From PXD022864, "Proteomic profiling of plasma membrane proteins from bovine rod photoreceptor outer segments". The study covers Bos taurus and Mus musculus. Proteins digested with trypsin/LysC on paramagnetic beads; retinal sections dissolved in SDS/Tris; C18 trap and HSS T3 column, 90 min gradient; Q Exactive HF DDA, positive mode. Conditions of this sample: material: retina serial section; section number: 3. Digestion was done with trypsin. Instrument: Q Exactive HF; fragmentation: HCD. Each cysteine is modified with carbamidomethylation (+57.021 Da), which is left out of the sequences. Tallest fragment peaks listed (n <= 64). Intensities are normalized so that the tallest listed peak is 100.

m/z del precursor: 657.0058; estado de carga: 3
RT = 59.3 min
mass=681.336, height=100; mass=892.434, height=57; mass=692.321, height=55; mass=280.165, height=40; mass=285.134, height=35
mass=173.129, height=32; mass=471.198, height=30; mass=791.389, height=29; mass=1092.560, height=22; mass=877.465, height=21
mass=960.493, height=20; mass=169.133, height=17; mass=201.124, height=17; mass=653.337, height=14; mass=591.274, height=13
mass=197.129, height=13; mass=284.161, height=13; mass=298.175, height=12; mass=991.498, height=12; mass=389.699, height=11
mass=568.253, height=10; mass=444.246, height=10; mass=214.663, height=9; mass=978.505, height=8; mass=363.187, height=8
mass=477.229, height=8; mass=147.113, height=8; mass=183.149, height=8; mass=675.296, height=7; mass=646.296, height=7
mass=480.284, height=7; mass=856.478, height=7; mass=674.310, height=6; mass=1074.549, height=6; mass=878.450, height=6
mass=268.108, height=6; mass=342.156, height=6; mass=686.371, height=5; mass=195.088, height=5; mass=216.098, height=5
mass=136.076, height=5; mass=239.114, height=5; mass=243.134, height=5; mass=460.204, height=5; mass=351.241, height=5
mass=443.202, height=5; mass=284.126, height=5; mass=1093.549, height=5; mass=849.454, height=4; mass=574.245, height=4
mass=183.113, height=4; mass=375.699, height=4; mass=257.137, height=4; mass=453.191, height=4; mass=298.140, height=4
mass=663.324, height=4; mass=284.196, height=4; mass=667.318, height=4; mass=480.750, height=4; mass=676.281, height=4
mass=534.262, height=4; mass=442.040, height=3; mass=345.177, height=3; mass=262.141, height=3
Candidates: {"FHGEPIPVTVTVTNNTDK": 0.99}
Elemental formula: C87H137N23O29
Explained intensity: 83%
Backbone bonds with an ion: 16 of 17
Protein: S-arrestin (Sag, P20443)
Position in protein: 216-233
Measured neutral mass: 1967.996 Da
Cleavage: one end was not made by the enzyme
Order taken from the database: F1-H2
Marked peaks:
mass=681.336, height=100 b6; mass=892.434, height=57 y8; mass=692.321, height=55 y6; mass=280.165, height=40 int(PVT-H2O); mass=285.134, height=35 b2
mass=173.129, height=32 int(VT-CO); mass=471.198, height=30 b4; mass=791.389, height=29 y7; mass=1092.560, height=22 y10; mass=877.465, height=21 b8
mass=960.493, height=20 b9-H2O; mass=169.133, height=17 int(PV-CO); mass=201.124, height=17 int(VT); mass=653.337, height=14 a6; mass=591.274, height=13 y5
mass=197.129, height=13 int(PV); mass=284.161, height=13 ?; mass=298.175, height=12 int(PVT); mass=991.498, height=12 y9; mass=389.699, height=11 b7^2+
mass=568.253, height=10 b5; mass=444.246, height=10 ?; mass=214.663, height=9 ?; mass=978.505, height=8 b9; mass=363.187, height=8 y3
mass=477.229, height=8 y4; mass=147.113, height=8 y1; mass=183.149, height=8 ?; mass=675.296, height=7 y6-NH3; mass=646.296, height=7 ?
mass=480.284, height=7 ?; mass=856.478, height=7 ?; mass=674.310, height=6 y6-H2O; mass=1074.549, height=6 y10-H2O; mass=878.450, height=6 ?
mass=268.108, height=6 ?; mass=342.156, height=6 b3; mass=686.371, height=5 ?; mass=195.088, height=5 int(HG); mass=216.098, height=5 int(TN)
mass=136.076, height=5 ?; mass=239.114, height=5 ?; mass=243.134, height=5 ?; mass=460.204, height=5 y4-NH3; mass=351.241, height=5 ?
mass=443.202, height=5 a4; mass=284.126, height=5 int(GEP); mass=1093.549, height=5 ?; mass=849.454, height=4 ?; mass=574.245, height=4 y5-NH3
mass=183.113, height=4 int(VT-H2O); mass=375.699, height=4 ?; mass=257.137, height=4 a2; mass=453.191, height=4 b4-H2O; mass=298.140, height=4 ?
mass=663.324, height=4 b6-H2O; mass=284.196, height=4 ?; mass=667.318, height=4 ?; mass=480.750, height=4 b9-H2O^2+; mass=676.281, height=4 ?
mass=534.262, height=4 ?; mass=442.040, height=3 ?; mass=345.177, height=3 y3-H2O; mass=262.141, height=3 y2